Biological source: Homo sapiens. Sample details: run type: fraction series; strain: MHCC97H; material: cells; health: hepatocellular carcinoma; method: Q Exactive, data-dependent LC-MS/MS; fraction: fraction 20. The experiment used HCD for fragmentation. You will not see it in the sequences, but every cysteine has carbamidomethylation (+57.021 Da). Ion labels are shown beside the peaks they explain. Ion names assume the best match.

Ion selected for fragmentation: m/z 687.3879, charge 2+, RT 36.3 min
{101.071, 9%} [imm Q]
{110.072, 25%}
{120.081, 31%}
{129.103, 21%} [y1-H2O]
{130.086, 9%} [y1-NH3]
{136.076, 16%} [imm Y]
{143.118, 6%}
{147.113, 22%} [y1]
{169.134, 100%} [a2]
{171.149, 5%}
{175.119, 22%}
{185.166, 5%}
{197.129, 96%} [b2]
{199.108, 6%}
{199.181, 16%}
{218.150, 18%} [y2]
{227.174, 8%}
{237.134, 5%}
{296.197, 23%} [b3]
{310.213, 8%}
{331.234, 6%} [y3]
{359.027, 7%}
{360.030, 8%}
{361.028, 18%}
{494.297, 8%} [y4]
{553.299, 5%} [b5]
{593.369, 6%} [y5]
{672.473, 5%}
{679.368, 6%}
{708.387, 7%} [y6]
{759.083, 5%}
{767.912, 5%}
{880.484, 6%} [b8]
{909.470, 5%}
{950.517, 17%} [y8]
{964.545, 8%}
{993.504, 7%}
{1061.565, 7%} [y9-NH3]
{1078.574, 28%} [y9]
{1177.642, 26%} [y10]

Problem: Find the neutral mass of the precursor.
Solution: That works out to 1372.761 Da: (m/z − 1.00728) × 2.

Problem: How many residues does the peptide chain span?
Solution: Residue count: 12.

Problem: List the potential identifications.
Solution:
* PVVQEIDVYLAK | very strong, 99%